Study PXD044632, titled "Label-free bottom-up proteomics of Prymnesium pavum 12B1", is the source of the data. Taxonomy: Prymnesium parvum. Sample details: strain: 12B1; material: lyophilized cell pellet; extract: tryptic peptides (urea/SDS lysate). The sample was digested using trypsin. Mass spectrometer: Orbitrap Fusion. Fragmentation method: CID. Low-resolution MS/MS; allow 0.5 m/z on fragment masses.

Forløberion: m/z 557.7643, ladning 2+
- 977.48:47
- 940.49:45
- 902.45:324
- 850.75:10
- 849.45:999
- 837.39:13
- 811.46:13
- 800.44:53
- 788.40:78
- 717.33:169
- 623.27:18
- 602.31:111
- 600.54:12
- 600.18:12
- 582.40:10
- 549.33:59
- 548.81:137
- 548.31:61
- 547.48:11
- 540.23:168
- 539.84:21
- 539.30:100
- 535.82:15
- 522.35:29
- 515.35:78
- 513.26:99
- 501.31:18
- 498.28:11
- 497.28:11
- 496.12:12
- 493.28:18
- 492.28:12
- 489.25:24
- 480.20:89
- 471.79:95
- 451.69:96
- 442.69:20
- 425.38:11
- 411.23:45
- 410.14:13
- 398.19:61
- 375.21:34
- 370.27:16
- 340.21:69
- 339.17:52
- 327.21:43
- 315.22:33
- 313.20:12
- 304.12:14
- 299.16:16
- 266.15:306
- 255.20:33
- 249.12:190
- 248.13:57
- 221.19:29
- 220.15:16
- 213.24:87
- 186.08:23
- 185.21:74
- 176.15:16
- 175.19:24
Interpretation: HQPETFAER
Chance of being right: 99%
Also possible: n/a
Modifications: none
Molecular formula: C48H71N15O16
Theoretical neutral mass: 1113.5203 Da
Precursor mass error: -5.6 ppm
Matched intensity: 45%
Bonds covered: 5 of 8
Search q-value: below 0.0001
Observed mass: 1113.514 Da
Residues whose order the peaks leave open: P3-T5, A7-E8
Assignments: y7 at 849.45, b2 at 266.15, b2-NH3 at 249.12, precursor-H2O++ at 548.81, y8-H2O++ at 480.20, b2-H2O at 248.13, y8 at 977.48, b8 at 940.49, y3 at 375.21, y4 at 522.35, y1 at 175.19, y8++ at 489.25